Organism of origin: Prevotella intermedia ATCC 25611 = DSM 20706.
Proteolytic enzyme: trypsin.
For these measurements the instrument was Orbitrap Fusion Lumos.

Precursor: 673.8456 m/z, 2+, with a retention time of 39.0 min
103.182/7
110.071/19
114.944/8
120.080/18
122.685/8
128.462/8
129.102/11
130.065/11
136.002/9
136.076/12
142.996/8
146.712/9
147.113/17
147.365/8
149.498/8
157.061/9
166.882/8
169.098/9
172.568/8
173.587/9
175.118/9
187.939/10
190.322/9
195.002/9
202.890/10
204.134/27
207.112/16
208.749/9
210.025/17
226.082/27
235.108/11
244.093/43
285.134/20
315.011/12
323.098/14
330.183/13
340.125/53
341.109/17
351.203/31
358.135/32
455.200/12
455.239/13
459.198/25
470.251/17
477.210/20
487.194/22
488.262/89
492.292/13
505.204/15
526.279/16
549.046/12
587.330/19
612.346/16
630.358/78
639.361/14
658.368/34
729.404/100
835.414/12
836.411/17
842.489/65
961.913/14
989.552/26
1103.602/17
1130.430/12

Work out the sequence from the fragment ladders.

The precursor ion at m/z 673.8456 carries charge 2+, so its neutral mass is 1345.677 Da.

Take water plus a proton (19.018) as the start and read the y series from the C-terminus:
y1 147.113: +128.095 = K
y2 204.134: +57.021 = G
y3 351.203: +147.069 = F
y4 488.262: +137.059 = H
y5 587.330: +99.068 = V
y6 658.368: +71.038 = A
y7 729.404: +71.036 = A
y8 842.489: +113.085 = L/I
y9 989.552: +147.063 = F
y10 1103.602: +114.050 = N
From the final y ion to the whole peptide (MH+): 243.08 = a gap that could be D + Q, or E + N, or G + W

b series, reading in from the N-terminus, initial value a proton (1.007):
b2 244.093: +243.086 = a gap that could be D + Q, or E + N, or G + W
b3 358.135: +114.042 = N
b4 505.204: +147.069 = F

Putting the steps together: <243.086>NFLAAVHFGK. This is not a full sequence. Leu and Ile weigh the same, so both are written L.

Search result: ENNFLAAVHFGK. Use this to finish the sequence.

EN accounts for the 243.086 gap (calc. 243.086).
Its calculated mass is 1345.678 Da, and the precursor gives 1345.677.

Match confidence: 99%
Identified fragments: 729.404 [y7], 488.262 [y4], 842.489 [y8], 340.125 [b3-H2O], 244.093 [b2], 658.368 [y6], 358.135 [b3], 351.203 [y3], 226.082 [b2-H2O], 204.134 [y2], 989.552 [y9], 487.194 [b4-H2O], 285.134 [internal HF], 477.210 [a4], 110.071 [immonium H], 587.330 [y5], 120.080 [immonium F], 470.251 [y4-H2O], 341.109 [b3-NH3], 147.113 [y1], 1103.602 [y10], 505.204 [b4], 455.239 [internal AVHF], 129.102 [y1-H2O]